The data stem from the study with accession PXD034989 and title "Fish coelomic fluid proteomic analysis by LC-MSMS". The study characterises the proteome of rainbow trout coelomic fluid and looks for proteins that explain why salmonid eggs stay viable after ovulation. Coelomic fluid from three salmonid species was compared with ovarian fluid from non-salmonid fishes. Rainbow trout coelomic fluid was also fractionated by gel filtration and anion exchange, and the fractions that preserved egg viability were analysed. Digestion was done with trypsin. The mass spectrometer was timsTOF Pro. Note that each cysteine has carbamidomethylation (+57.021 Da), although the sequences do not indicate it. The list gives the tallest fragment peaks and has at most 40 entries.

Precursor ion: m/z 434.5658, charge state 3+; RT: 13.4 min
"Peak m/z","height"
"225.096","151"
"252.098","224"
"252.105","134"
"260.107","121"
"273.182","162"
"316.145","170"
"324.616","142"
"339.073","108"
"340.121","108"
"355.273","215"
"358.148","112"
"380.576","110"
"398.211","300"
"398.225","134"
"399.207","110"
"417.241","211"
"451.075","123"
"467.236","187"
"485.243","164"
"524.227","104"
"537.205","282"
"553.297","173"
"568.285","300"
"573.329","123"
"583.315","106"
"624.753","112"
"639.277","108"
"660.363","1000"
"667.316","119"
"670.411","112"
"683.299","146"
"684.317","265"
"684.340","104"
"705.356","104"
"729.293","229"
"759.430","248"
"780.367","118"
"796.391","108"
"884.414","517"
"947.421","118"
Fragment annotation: 398.211 y3, 485.243 y4, 947.421 y8, 355.273 b3, 670.411 b6, 467.236 y4-H2O, 568.285 y5-CH4SO, 729.293 y6-H2O, 796.391 y7-CH4SO
ID: KLLSLDM[+15.9949]SHNK
Match confidence: strong
Modifications: oxidation on M7; Theoretical neutral mass: 1300.6809 Da; Error: -4.1 ppm; Matched intensity: 23%; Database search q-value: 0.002; Source protein: Lumican (lum, A0A8C9YRR8)